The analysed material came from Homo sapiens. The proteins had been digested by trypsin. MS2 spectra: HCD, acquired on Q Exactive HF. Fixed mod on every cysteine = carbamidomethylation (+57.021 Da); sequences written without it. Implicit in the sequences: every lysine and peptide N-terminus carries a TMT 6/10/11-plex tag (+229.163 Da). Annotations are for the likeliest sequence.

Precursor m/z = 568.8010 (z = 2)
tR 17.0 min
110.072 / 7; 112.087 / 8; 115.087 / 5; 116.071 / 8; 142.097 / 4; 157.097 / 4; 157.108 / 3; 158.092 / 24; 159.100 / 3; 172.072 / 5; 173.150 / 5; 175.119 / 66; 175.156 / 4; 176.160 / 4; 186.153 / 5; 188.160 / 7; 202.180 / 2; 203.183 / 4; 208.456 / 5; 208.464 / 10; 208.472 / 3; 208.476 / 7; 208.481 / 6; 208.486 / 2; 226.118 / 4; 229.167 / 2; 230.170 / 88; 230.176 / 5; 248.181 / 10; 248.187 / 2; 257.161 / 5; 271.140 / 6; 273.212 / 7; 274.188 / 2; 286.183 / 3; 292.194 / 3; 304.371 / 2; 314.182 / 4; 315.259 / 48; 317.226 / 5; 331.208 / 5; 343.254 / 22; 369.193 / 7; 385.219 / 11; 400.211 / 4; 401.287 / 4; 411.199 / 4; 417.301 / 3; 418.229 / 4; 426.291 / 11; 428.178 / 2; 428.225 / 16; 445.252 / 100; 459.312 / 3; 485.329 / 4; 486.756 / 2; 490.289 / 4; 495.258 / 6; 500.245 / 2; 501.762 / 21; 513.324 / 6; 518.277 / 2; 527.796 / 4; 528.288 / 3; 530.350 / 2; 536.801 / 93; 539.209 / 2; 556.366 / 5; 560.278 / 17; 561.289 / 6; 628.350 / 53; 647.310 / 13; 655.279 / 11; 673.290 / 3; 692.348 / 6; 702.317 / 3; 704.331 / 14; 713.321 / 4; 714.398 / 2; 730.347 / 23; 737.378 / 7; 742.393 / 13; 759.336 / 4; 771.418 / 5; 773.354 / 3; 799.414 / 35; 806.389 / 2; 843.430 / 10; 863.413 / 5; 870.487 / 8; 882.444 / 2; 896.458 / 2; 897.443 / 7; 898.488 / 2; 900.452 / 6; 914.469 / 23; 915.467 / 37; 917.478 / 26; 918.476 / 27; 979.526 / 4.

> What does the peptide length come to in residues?
It has 8 residues.

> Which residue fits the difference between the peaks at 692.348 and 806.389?
The separation is 114.041, consistent with asparagine (N) at residue mass 114.043.

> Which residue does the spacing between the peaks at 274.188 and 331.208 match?
Here the gap is 57.020, a match for glycine (G) with its residue mass of 57.021.

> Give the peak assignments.
112.09: immonium R-NH3, 157.11: y1-H2O, 158.09: y1-NH3, 175.12: y1, 230.17: tag ion, 257.16: y2-NH3, 271.14: int(NGV), 274.19: y2, 314.18: y3-NH3, 315.26: a1, 331.21: y3, 343.25: b1, 426.29: b2-CH4SO, 428.23: y4-NH3, 445.25: y4, 490.29: b2, 513.32: b3-CH4SO, 536.80: parent-CH4SO^2+, 560.28: y5, 628.35: b4-CH4SO, 647.31: y6, 692.35: b4, 730.35: y7-CH4SO, 742.39: b5-CH4SO, 799.41: b6-CH4SO, 806.39: b5, 863.41: b6, 898.49: b7-CH4SO

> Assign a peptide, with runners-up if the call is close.
  LM(+15.99)SDNGVR, probability 0.99

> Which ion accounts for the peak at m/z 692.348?
That's b4 at m/z 692.348, in other words the first 4 residues (LMSD), charge 1+.

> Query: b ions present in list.
b1, b2, b4, b5 and b6.